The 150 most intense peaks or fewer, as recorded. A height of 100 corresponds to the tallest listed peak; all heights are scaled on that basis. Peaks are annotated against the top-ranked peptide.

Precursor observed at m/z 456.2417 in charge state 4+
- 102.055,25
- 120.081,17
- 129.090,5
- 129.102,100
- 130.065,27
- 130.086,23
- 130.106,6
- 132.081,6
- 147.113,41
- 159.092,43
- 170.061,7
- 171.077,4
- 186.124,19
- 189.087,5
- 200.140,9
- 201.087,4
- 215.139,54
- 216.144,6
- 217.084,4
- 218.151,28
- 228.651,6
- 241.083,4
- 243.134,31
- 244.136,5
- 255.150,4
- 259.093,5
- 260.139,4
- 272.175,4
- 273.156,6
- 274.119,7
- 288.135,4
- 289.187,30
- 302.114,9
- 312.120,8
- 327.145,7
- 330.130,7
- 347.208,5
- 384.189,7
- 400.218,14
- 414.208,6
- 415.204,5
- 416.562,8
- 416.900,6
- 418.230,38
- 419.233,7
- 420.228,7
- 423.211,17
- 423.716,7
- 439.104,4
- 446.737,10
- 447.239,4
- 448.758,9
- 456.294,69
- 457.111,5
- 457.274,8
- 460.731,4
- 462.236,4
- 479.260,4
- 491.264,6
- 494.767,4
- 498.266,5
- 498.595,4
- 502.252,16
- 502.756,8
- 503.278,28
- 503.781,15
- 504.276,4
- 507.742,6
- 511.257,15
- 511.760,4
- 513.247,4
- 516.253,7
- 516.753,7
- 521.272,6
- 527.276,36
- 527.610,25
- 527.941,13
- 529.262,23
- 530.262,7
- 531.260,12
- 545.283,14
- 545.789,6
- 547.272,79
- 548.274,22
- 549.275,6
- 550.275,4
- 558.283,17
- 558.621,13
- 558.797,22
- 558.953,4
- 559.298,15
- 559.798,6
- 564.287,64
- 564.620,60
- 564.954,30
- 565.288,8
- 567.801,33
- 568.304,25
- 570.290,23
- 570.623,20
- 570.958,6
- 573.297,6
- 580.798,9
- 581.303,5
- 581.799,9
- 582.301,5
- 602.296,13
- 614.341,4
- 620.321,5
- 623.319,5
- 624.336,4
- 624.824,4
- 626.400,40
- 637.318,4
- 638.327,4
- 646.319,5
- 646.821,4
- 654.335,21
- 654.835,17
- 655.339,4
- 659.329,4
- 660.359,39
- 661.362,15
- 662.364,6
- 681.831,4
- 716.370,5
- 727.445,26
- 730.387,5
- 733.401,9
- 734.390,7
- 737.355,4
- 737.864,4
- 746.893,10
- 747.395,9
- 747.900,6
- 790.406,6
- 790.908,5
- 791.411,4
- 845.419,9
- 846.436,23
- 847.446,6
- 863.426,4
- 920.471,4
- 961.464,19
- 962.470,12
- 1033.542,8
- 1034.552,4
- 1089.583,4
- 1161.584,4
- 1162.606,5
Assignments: [(147.113, "y1"), (218.151, "y2"), (289.187, "y3"), (418.230, "y4"), (547.272, "y5"), (660.359, "y6"), (846.436, "y7"), (961.464, "y8"), (545.283, "y9++"), (580.798, "y10++"), (654.335, "y11++"), (479.260, "y12+++"), (746.893, "y13++"), (498.266, "y13+++"), (790.406, "y14++"), (527.276, "y14+++"), (570.290, "y15+++"), (243.134, "b2"), (129.102, "y1-H2O"), (130.086, "y1-NH3"), (200.140, "y2-H2O"), (400.218, "y4-H2O"), (529.262, "y5-H2O"), (215.139, "a2"), (186.124, "internal GK"), (189.087, "internal ES-CO"), (201.087, "internal EA"), (217.084, "internal ES"), (241.083, "internal EE-H2O"), (259.093, "internal EE"), (273.156, "internal SGK"), (274.119, "internal DW-CO"), (302.114, "internal DW"), (312.120, "internal EEA-H2O"), (330.130, "internal EEA"), (347.208, "internal KFA"), (420.228, "internal SGKF"), (462.236, "internal FAKD"), (102.055, "immonium E"), (120.081, "immonium F"), (159.092, "immonium W"), (130.106, "y1-H2O iso1"), (216.144, "a2 iso1"), (244.136, "b2 iso1"), (419.233, "y4 iso1"), (527.610, "y14+++ iso1"), (527.941, "y14+++ iso2"), (530.262, "y5-H2O iso1"), (545.789, "y9++ iso1"), (548.274, "y5 iso1"), (549.275, "y5 iso2"), (550.275, "y5 iso3"), (570.623, "y15+++ iso1"), (570.958, "y15+++ iso2"), (581.303, "y10++ iso1"), (654.835, "y11++ iso1"), (655.339, "y11++ iso2"), (661.362, "y6 iso1"), (662.364, "y6 iso2"), (747.395, "y13++ iso1"), (747.900, "y13++ iso2"), (790.908, "y14++ iso1"), (791.411, "y14++ iso2"), (847.446, "y7 iso1"), (962.470, "y8 iso1")]
Putative peptide: IESGKFAKDWLEEAAK (very strong)
Modified residues: none | Error: +3.7 ppm | Share of listed intensity explained: 54% | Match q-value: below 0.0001 | From protein: Ketol-acid reductoisomerase (NADP(+)) (ilvC, B2URB8) | Neutral mass: 1820.938 Da | Order not fixed by the main ion series: none

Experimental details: Taxonomy: Akkermansia muciniphila ATCC BAA-835. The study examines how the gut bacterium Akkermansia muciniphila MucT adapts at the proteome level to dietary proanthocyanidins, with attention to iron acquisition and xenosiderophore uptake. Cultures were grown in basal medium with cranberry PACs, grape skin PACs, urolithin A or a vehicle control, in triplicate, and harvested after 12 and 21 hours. Sample details: strain: MucT (ATCC BAA-835); material: cells; medium: basal medium; treatment: vehicle control; time: 12 h. Proteins were proteolysed with trypsin. Peptides were fragmented with HCD and the spectra were recorded on Orbitrap Exploris 480.